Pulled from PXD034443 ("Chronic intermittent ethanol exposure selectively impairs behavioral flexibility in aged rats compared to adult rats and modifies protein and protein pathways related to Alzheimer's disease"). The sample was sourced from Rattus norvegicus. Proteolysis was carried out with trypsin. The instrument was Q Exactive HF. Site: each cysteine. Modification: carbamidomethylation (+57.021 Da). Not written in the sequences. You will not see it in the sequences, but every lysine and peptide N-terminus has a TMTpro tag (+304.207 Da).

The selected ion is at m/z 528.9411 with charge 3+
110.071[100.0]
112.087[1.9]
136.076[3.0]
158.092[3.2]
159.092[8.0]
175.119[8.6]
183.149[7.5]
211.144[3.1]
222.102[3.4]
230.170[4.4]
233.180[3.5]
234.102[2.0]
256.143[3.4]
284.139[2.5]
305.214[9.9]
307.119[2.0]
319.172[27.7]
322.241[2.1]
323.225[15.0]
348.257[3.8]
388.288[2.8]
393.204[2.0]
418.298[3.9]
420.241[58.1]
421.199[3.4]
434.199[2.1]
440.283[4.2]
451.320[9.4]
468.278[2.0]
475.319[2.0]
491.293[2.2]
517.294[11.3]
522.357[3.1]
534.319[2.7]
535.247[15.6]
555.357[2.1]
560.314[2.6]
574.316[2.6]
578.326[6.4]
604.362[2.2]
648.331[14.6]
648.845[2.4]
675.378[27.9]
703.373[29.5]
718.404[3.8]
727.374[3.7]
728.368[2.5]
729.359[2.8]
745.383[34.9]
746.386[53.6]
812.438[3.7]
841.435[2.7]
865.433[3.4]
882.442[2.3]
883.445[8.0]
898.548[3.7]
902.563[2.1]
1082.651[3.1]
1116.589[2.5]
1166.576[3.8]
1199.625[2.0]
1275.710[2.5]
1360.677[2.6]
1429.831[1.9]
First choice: DPWHPLTDGSR 0.99
Modified residues: only the fixed ones
Calculated mass: 1583.8017 Da
Precursor mass error: -0.1 ppm
Organism: Rattus norvegicus
Order not shown by the fragments: G9-S10
Fragment ions: y1 (175.119), y3 (319.172), y4 (434.199), y5 (535.247), y6 (648.331), y7 (745.383), y8 (882.442), b1 (420.241), b2 (517.294), b3 (703.373), y1-17 (158.092), y7-18 (727.374), a3 (675.378), internal-PL-28 (183.149), internal-PL (211.144), internal-PW-28 (256.143), internal-PW (284.139), internal-PWH (421.199), Imm-H (110.071), Imm-R-17 (112.087), Imm-W (159.092), intact tag (305.214)